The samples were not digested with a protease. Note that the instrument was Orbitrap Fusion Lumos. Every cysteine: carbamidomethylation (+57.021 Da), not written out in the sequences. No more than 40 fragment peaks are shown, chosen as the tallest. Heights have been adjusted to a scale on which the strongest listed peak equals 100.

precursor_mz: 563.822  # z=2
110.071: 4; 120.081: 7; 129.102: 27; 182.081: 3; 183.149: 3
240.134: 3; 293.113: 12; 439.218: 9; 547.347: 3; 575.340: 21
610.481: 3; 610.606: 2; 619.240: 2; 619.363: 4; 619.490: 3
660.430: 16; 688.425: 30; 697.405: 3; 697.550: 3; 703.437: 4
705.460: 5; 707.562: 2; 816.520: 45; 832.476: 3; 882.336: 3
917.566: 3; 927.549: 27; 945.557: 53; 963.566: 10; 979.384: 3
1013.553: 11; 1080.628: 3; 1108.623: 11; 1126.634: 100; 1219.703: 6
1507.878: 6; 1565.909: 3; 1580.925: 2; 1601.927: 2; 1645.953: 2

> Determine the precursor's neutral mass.
Taking the proton mass 1.00728 off the m/z and then multiplying by 2 gives 1125.629 Da.

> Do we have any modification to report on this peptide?
Negative.

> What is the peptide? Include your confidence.
LPRAHIKEY (confidence 0.99)

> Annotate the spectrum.
H immonium 110.071, y1 182.081, a2 183.149, y2-H2O 293.113, y3 439.218, a5 547.347, b5 575.340, a6 660.430, b6 688.425, internal PRAHIK 703.437, b7 816.520, a8 917.566, b8-H2O 927.549, b8 945.557, y8 1013.553, precursor 1126.634